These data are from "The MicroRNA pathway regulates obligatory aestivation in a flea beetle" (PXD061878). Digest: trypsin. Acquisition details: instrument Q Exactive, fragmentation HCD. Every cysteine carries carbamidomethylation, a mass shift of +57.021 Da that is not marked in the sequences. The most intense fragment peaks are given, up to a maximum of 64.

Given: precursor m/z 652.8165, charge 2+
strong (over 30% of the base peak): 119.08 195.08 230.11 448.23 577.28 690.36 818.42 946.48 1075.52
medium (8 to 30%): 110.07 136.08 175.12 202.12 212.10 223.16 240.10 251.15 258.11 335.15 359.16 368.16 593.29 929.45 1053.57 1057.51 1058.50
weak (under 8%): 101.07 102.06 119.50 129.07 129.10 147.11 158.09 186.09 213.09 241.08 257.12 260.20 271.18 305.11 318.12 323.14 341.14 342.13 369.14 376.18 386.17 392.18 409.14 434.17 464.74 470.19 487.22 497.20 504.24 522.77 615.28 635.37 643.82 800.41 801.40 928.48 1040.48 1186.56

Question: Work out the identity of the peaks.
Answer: 101.07 = immonium Q; 102.06 = immonium E; 158.09 = y1-NH3; 175.12 = y1; 202.12 = a2; 212.10 = b2-H2O; 213.09 = b2-NH3; 230.11 = b2; 240.10 = QE-H2O internal; 257.12 = QQ internal; 258.11 = QE internal; 318.12 = y2-NH3; 335.15 = y2; 341.14 = b3-H2O; 342.13 = b3-NH3; 359.16 = b3; 368.16 = QEQ-H2O internal; 386.17 = QEQ internal; 448.23 = y3; 464.74 = y7-H2O²⁺; 470.19 = b4-NH3; 487.22 = b4; 577.28 = y4; 593.29 = y9-H2O²⁺; 615.28 = b5; 690.36 = y5; 800.41 = y6-H2O; 818.42 = y6; 929.45 = y7-NH3; 946.48 = y7; 1057.51 = y8-H2O; 1058.50 = y8-NH3; 1075.52 = y8; 1186.56 = y9-NH3

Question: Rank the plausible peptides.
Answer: {"TQEQQLELCR": "99%"}

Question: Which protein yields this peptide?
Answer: Malic enzyme (PSYICH_LOCUS2611, A0A9P0CCI7), residues 85 to 94.